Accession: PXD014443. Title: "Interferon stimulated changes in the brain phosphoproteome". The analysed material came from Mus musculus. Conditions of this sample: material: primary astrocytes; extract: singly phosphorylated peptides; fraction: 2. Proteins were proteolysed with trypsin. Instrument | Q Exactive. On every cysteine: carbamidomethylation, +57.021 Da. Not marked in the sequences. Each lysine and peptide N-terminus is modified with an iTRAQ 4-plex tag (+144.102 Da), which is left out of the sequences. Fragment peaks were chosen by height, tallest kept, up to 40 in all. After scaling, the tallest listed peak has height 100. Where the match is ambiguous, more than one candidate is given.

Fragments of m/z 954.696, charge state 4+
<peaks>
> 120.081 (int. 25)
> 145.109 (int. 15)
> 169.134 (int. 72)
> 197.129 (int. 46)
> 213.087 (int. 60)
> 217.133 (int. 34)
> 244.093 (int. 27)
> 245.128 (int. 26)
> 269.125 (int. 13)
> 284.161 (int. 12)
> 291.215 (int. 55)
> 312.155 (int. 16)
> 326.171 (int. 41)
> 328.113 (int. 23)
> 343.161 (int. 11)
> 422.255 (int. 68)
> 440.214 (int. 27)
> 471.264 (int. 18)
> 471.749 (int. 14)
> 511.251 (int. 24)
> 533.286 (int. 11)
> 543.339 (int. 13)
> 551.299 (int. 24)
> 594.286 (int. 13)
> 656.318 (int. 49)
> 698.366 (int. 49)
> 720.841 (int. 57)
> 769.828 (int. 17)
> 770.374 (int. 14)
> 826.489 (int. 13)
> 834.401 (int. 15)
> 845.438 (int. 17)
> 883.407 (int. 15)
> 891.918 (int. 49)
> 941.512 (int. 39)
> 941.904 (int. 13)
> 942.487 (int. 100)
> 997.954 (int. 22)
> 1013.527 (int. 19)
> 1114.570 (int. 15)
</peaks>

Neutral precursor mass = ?
The m/z less the proton mass (1.00728), all multiplied by 4, is 3814.755 Da.

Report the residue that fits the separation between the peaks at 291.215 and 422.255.
Gap 131.040: methionine (M), residue mass 131.040.

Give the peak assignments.
291.215 is y1+ | 422.255 is y2+ | 551.299 is y3+ | 698.366 is y4+ | 845.438 is y5+ | 942.487 is y6+ | 471.749 is y6++ | 1013.527 is y7+ | 1114.570 is y8+ | 543.339 is b3+ | 826.489 is b6+ | 941.512 is b7+ | 471.264 is b7++ | 769.828 is b12++ | 533.286 is y3-H2O+ | 656.318 is b11-H3PO4++ | 720.841 is b12-H3PO4++ | 770.374 is b13-H3PO4++ | 834.401 is b14-H3PO4++ | 891.918 is b15-H3PO4++ | 997.954 is b17-H3PO4++ | 169.134 is int PV-CO | 197.129 is int PV | 213.087 is int DP | 217.133 is int PF-CO | 244.093 is int QD | 245.128 is int PF | 284.161 is int SPV | 312.155 is int PVD | 326.171 is int PVE | 328.113 is int DPD | 343.161 is int VQD | 440.214 is int VQDP | 511.251 is int PVENA | 120.081 is imm. F | 145.109 is whole tag

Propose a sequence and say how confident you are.
LERSPVDES[+79.9663]GDEVQDPDVPVENATAPFFEMK
Est. probability: 98%
Other candidates: none

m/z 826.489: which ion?
It is b6+ at m/z 826.489: the first 6 residues (LERSPV), charge 1+.

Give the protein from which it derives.
Palladin (Palld, Q9ET54), residues 1001 to 1031; number of other genes with the same peptide: 1.

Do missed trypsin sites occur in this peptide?
Missed sites: 1, after R3.

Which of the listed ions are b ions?
b3, b6, b7 and b12.